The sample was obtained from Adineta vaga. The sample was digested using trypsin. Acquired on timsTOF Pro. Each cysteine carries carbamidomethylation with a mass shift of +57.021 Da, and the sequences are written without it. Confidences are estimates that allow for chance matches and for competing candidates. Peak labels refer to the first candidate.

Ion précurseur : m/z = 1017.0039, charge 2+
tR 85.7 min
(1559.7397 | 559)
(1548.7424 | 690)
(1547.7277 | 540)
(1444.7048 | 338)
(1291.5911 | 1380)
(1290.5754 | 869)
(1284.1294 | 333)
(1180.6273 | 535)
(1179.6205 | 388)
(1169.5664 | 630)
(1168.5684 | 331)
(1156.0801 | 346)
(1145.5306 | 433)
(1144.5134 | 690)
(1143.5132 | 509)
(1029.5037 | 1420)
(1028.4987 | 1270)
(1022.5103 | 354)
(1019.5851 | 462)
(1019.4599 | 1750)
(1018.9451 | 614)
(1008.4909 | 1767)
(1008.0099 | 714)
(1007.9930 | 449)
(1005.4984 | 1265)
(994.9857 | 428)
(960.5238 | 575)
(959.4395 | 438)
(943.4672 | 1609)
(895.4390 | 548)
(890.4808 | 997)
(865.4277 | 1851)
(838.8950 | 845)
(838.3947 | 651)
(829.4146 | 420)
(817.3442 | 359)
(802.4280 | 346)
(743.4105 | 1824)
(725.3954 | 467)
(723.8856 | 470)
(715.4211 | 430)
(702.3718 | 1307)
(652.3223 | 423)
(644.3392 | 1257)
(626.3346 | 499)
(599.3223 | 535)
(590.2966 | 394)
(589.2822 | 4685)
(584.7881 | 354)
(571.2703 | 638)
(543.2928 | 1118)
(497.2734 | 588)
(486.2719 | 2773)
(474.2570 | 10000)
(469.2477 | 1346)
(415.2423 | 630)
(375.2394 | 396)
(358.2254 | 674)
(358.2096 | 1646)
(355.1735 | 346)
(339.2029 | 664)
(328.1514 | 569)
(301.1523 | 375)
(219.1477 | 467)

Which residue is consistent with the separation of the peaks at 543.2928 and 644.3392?
The spacing of 101.0464 matches threonine (T), whose residue mass is 101.0477.

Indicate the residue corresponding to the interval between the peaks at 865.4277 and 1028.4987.
The residue matching the gap of 163.0710 is tyrosine (Y), residue mass 163.0633.

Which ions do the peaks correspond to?
328.1514 PET internal
339.2029 PIQ internal
358.2096 b(3)
469.2477 b(4)-NH3
474.2570 y(4)
486.2719 b(4)
497.2734 PIQGT internal
543.2928 b(5)
571.2703 y(5)-H2O
589.2822 y(5)
626.3346 b(6)-H2O
644.3392 b(6)
702.3718 y(6)
725.3954 b(7)-H2O
743.4105 b(7)
838.3947 y(14)++
838.8950 y(14)++ isotope
865.4277 y(7)
890.4808 b(8)
943.4672 y(16)++
1005.4984 b(9)
1007.9930 prec-H2O++
1008.4909 prec-NH3++
1028.4987 y(8)
1029.5037 y(8) isotope
1143.5132 y(9)
1144.5134 y(9) isotope
1168.5684 b(10)
1290.5754 y(10)
1444.7048 b(12)
1547.7277 y(13)
1548.7424 y(13) isotope
1559.7397 b(13)

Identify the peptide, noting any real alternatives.
FPIQGTVFDYYIDPETK - high

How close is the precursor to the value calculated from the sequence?
Expected m/z 1016.9988; deviation +5.1 ppm.

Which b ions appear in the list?
b3, b4, b5, b6, b7, b8, b9, b10, b12 and b13.

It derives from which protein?
Dynein beta chain, ciliary (EDS130_LOCUS16419, A0A814J2T3, Adineta ricciae), residues 2429 to 2445 (shared; other genes: 1).